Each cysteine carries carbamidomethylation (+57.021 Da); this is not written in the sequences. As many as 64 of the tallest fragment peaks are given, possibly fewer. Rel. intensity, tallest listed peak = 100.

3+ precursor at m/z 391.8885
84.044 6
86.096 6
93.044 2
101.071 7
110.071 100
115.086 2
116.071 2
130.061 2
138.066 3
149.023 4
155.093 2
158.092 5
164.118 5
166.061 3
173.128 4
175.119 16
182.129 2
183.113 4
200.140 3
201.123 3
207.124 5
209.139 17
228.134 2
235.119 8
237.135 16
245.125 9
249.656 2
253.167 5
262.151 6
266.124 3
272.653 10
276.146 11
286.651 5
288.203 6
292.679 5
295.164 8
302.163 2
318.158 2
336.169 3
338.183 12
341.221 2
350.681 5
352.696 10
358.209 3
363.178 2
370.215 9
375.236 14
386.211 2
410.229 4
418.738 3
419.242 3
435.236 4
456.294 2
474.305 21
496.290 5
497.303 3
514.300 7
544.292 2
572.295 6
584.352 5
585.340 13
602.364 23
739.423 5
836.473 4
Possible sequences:
#1 HVTPHQVLSR (99%)
Modified residues: none; Formula: C51H84N18O14; Error: +1.9 ppm; Matched intensity: 79%; Bond coverage: 8 of 9; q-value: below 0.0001; Source protein: Uncharacterized protein (TGME49_255160, S8F0C2)
Fragment assignments:
84.044 6 immonium Q-NH3
86.096 6 immonium L/I
93.044 2 ?
101.071 7 immonium Q
110.071 100 immonium H
115.086 2 ?
116.071 2 ?
130.061 2 ?
138.066 3 ?
149.023 4 ?
155.093 2 ?
158.092 5 y1-NH3
164.118 5 ?
166.061 3 ?
173.128 4 int(VT-CO)
175.119 16 y1
182.129 2 ?
183.113 4 int(VT-H2O)
200.140 3 int(QV-CO)
201.123 3 int(VT)
207.124 5 int(PH-CO)
209.139 17 a2
228.134 2 int(QV)
235.119 8 int(PH)
237.135 16 b2
245.125 9 y2-NH3
249.656 2 ?
253.167 5 ?
262.151 6 y2
266.124 3 int(HQ)
272.653 10 ?
276.146 11 ?
286.651 5 b5++
288.203 6 ?
292.679 5 y5-H2O++
295.164 8 ?
302.163 2 ?
318.158 2 int(TPH-H2O)
336.169 3 int(TPH)
338.183 12 b3
341.221 2 int(QVL)
350.681 5 b6++
352.696 10 ?
358.209 3 y3-NH3
363.178 2 int(PHQ)
370.215 9 y6++
375.236 14 y3
386.211 2 parent-NH3+++
410.229 4 y7-NH3++
418.738 3 y7++
419.242 3 y7++ isotope
435.236 4 b4
456.294 2 y4-H2O
474.305 21 y4
496.290 5 ?
497.303 3 ?
514.300 7 ?
544.292 2 ?
572.295 6 b5
584.352 5 y5-H2O
585.340 13 y5-NH3
602.364 23 y5
739.423 5 y6
836.473 4 y7

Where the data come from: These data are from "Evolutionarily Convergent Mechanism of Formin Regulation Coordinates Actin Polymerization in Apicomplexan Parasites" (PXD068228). The biological material was derived from Toxoplasma gondii ME49. The sample: strain: ME49; extract: in-gel tryptic digest. Digestion was done with trypsin. For these measurements the instrument was Orbitrap Eclipse.